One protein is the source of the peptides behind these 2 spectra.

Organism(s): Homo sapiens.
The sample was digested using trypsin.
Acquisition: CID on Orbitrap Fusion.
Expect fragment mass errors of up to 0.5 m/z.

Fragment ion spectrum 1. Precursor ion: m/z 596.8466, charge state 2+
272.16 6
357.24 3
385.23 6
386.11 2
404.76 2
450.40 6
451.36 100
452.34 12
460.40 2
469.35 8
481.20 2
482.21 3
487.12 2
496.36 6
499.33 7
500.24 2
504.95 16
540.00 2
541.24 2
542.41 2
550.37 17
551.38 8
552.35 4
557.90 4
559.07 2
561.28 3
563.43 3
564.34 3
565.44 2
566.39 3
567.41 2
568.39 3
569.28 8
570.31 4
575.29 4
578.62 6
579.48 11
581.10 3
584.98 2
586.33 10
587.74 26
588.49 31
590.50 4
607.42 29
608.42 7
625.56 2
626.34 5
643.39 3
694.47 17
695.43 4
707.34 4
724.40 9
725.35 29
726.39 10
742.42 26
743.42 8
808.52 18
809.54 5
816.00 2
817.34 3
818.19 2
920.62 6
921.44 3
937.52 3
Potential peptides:
- ALAENSGVK(tmtpro) (99%)
What each peak is:
357.24 a4
385.23 b4
386.11 b4 13C
451.36 y1
452.34 y1 13C
469.35 y6++
481.20 b5-H2O
482.21 b5-NH3
499.33 b5
500.24 b5 13C
504.95 y7++
550.37 y2
551.38 y2 13C
568.39 b6-H2O
569.28 b6-NH3
570.31 b6-NH3 13C
586.33 b6
587.74 precursor-H2O++
590.50 y3-NH3
607.42 y3
608.42 y3 13C
626.34 b7-NH3
643.39 b7
694.47 y4
695.43 y4 13C
724.40 b8-H2O
725.35 b8-NH3
726.39 b8-NH3 13C
742.42 b8
743.42 b8 13C
808.52 y5
809.54 y5 13C
920.62 y6-NH3
921.44 y6-NH3 13C
937.52 y6

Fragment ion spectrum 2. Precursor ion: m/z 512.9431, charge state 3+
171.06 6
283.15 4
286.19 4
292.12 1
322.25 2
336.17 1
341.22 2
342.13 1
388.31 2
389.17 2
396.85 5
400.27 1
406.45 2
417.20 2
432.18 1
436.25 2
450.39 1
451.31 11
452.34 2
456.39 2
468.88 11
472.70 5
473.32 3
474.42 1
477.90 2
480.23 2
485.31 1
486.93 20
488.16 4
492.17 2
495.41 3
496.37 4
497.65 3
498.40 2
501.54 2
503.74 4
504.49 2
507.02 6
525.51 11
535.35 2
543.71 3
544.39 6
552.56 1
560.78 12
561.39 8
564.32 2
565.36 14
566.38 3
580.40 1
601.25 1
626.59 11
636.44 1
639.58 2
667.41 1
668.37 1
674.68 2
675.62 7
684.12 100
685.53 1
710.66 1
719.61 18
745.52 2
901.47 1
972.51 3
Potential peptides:
- VADMALHYANK(tmtpro) (99%)
What each peak is:
171.06 b2
283.15 y2++
286.19 b3
417.20 b4
451.31 y1
452.34 y1 13C
468.88 y5++
486.93 b9++
507.02 precursor-H2O+++
525.51 y6++
543.71 b10++
560.78 y7++
565.36 y2
566.38 y2 13C
626.59 y8++
684.12 y9++
719.61 y10++
972.51 b9

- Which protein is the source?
  T-complex protein 1 subunit theta (CCT8, P50990).

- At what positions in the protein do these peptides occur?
  VADMALHYANK (297-307), ALAENSGVK (451-459).

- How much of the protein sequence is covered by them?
  The protein has 548 residues and they cover 20 of them (4%).